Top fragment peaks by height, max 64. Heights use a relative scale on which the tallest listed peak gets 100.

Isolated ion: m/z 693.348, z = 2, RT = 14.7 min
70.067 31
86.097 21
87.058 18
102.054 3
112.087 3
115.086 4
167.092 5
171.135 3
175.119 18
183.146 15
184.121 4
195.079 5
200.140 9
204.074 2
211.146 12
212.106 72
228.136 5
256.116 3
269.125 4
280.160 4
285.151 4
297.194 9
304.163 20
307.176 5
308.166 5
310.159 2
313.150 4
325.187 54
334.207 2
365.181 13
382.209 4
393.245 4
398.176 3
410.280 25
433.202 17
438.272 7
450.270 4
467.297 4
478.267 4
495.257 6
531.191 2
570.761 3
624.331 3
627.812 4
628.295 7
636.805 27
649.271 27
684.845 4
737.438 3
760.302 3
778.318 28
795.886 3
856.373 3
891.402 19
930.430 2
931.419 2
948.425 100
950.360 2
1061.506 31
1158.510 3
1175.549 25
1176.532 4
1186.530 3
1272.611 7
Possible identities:
  LPNIGLETDEER - 0.99
Mods: none
Calculated mass: 1384.6834 Da
Explained intensity: 84%
Protein's organism: Apis mellifera
Termini: one end was not made by the enzyme
Order not shown by the fragments: T8-D9
Peaks accounted for: [(175.119, "y1"), (304.163, "y2"), (433.202, "y3"), (649.271, "y5"), (778.318, "y6"), (891.402, "y7"), (948.425, "y8"), (1061.506, "y9"), (1175.549, "y10"), (1272.611, "y11"), (636.805, "y11^2"), (211.146, "b2"), (325.187, "b3"), (438.272, "b4"), (760.302, "y6-H2O"), (930.430, "y8-H2O"), (1158.510, "y10-NH3"), (628.295, "y11-NH3^2"), (307.176, "b3-H2O"), (308.166, "b3-NH3"), (478.267, "b5-NH3"), (183.146, "a2"), (297.194, "a3"), (410.280, "a4"), (684.845, "precursor-NH3^2"), (200.140, "internal NI-CO"), (212.106, "internal PN"), (228.136, "internal NI"), (285.151, "internal NIG"), (382.209, "internal PNIG"), (624.331, "internal PNIGLE"), (70.067, "imm P"), (86.097, "imm L/I"), (102.054, "imm E"), (112.087, "imm R-NH3"), (931.419, "y8-H2O isotope")]

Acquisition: Source species: Apis mellifera. Conditions of this sample: material: sperm; time: adult male, 2-3 weeks after emergence; method: MudPIT, strong cation exchange then C18, Agilent QTOF. Digested with trypsin.